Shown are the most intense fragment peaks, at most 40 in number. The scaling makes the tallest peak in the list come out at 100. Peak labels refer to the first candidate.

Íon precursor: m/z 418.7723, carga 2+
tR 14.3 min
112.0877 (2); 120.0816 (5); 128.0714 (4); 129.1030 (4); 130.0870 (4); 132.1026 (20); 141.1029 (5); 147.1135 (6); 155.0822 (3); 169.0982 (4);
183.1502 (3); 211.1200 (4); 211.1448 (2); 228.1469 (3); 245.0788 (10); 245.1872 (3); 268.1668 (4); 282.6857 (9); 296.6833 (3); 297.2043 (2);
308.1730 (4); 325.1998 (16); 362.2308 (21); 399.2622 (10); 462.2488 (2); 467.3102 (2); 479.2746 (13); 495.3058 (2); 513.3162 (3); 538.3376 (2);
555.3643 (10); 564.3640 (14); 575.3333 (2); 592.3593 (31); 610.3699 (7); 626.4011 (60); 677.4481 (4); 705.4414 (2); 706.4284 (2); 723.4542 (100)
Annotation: 132.1026 y1 +L | 245.1872 y2 +L | 399.2622 y4 +PG | 555.3643 y5 +R | 626.4011 y6 +A | 723.4542 y7 +P | 362.2308 y7++ | 211.1448 b2 +IP | 592.3593 b6 | 296.6833 b6++ | 705.4414 b7 +L | 538.3376 y5-NH3 | 706.4284 y7-NH3 | 575.3333 b6-NH3 | 183.1502 a2 | 564.3640 a6 | 677.4481 a7 | 141.1029 int PA-CO | 155.0822 int PG | 169.0982 int PA | 228.1469 int AR | 268.1668 int PGL | 325.1998 int PAR | 479.2746 int PARPG | 112.0877 R-NH3 immonium
Matches:
#1 IPARPGLL (99%)
Molecular formula: C39H69N11O9; Precursor error: +2.5 ppm; Matched intensity: 83%; Backbone bonds with an ion: 6 of 7; Organism: Dolichospermum flos-aquae; Peptide ends: one end was not made by the enzyme; Order not fixed by the main ion series: P5-G6

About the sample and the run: The origin of the sample is Dolichospermum flos-aquae 04-10. Protease for the digest: trypsin. Acquired on Q Exactive HF with HCD.